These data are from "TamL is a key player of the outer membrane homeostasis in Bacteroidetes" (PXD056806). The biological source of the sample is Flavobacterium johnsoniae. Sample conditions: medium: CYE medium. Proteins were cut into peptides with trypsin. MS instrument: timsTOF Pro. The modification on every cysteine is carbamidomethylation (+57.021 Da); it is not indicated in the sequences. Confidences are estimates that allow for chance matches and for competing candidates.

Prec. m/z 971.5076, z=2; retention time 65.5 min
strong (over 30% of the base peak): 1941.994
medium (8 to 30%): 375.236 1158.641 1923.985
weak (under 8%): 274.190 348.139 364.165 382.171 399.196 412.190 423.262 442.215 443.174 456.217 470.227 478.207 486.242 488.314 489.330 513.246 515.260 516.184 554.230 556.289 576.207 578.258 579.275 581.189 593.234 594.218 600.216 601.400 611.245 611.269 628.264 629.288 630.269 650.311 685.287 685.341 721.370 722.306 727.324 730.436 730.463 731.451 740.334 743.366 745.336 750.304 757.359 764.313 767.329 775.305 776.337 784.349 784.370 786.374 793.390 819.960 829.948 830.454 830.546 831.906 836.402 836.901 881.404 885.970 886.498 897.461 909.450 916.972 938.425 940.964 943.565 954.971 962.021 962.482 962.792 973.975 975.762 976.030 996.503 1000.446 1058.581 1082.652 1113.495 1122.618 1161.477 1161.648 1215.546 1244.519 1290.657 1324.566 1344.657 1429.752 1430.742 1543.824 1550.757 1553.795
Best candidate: GNNLGGDGVTNNVEILTVR (0.99)
Mods: none
Chemical formula: C80H136N26O30
Calculated mass: 1940.9916 Da
Cleavages seen: 14 of 18
Taxon: Flavobacterium johnsoniae
Fragment annotation: {"y(2)": 274.19, "y(3)": 375.24, "b(4)-NH3": 382.17, "b(4)": 399.20, "b(5)": 456.22, "y(4)": 488.31, "b(6)": 513.25, "y(5)": 601.40, "b(7)-NH3": 611.25, "b(7)": 628.26, "b(8)": 685.29, "y(6)": 730.44, "b(9)-NH3": 767.33, "b(9)": 784.35, "y(16)-H2O 2+": 819.96, "y(17) 2+": 885.97, "y(8)": 943.57, "p-H2O 2+": 962.48, "b(12)": 1113.50, "y(10)": 1158.64, "b(14)-NH3": 1324.57, "y(13)": 1429.75, "y(15)": 1543.82, "b(16)-NH3": 1550.76, "p": 1941.99}